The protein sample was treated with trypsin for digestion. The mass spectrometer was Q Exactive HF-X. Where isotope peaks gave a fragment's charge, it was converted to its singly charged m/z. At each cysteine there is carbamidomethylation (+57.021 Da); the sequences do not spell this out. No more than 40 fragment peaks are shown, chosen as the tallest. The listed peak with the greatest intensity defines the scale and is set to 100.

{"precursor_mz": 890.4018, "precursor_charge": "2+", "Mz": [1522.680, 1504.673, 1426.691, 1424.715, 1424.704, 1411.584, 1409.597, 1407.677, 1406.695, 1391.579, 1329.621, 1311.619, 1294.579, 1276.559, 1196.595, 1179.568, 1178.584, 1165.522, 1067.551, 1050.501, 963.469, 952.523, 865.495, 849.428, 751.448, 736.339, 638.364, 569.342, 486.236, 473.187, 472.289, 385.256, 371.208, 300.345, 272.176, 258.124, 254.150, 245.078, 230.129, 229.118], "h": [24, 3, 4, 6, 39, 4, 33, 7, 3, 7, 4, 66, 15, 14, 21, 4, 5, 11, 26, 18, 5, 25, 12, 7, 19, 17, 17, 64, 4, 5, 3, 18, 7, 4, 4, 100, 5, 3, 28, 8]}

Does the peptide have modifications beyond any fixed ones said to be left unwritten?
Reportable modification: yes; phosphorylation on S10.

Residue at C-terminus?
R, arginine.

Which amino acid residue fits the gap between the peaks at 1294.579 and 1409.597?
Between the peaks lies a gap of 115.018, matching aspartate (D), for which the residue mass is 115.027.

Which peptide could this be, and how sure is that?
AWLDEDSNLS[+79.9663]PSPLR (confident, 99%)

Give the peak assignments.
229.12  internal LD
230.13  a2
245.08  internal DE
258.12  b2
371.21  b3
385.26  y3
472.29  y4
473.19  internal LDED
486.24  b4
569.34  y5
638.36  y6-H3PO4
736.34  y6
751.45  y7-H3PO4
849.43  y7
865.50  y8-H3PO4
952.52  y9-H3PO4
963.47  y8
1050.50  y9
1067.55  y10-H3PO4
1165.52  y10
1196.60  y11-H3PO4
1276.56  y11-H2O
1294.58  y11
1311.62  y12-H3PO4
1391.58  y12-H2O
1409.60  y12
1424.70  y13-H3PO4
1504.67  y13-H2O
1522.68  y13

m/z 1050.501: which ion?
What appears at m/z 1050.501 is y9, namely the last 9 residues (SNLSPSPLR), charge 1+.

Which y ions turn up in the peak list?
y3, y4, y5, y6, y7, y8, y9, y10, y11, y12 and y13.

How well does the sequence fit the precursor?
The mass error is +0.8 ppm, as the calculated m/z is 890.4011.